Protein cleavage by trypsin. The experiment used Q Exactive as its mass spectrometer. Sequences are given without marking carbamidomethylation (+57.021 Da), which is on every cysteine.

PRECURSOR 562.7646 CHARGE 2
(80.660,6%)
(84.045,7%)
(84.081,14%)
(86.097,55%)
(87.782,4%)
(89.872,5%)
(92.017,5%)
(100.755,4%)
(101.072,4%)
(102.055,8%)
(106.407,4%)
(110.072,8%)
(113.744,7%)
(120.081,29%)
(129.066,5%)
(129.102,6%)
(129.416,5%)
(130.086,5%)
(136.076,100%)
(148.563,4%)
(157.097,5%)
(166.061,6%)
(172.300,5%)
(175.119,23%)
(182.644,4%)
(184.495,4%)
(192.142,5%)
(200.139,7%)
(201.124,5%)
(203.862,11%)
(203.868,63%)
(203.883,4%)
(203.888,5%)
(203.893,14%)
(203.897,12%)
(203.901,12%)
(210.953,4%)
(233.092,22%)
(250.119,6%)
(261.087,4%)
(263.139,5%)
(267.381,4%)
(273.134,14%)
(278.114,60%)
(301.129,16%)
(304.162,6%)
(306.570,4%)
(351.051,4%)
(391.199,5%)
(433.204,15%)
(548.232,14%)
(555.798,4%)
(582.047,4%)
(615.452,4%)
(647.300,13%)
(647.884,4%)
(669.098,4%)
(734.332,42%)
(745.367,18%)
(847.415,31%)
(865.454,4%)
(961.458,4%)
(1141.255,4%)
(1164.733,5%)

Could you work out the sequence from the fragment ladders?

Taking the precursor at m/z 562.7646 with its charge of 2+, we get a neutral mass of 1123.515 Da.

Beginning at water plus a proton (19.018), read the y ions from the C-terminus:
y1 175.119: +156.101 = R
y2 304.162: +129.043 = E
y3 433.204: +129.042 = E
y4 548.232: +115.028 = D
y5 647.300: +99.068 = V
y6 734.332: +87.032 = S
y7 847.415: +113.083 = L/I
y8 961.458: +114.043 = N
From the final y ion to the whole peptide (MH+): 163.06 = Y

From the N-terminus, the b series, with one proton (1.007) as its origin:
b2 278.114: +277.107 = a gap (could be N + Y, in either order)
b3 391.199: +113.085 = L/I

The matched sequence, YNISVDEER, has a theoretical mass of 1123.515 Da. The ladders do not distinguish L from I.

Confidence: confident
What each peak is: 84.045 is E-H2O immonium, 86.097 is L/I immonium, 102.055 is E immonium, 136.076 is Y immonium, 175.119 is y1, 201.124 is int. IS, 250.119 is a2, 261.087 is b2-NH3, 278.114 is b2, 304.162 is y2, 391.199 is b3, 433.204 is y3, 548.232 is y4, 647.300 is y5, 734.332 is y6, 847.415 is y7, 961.458 is y8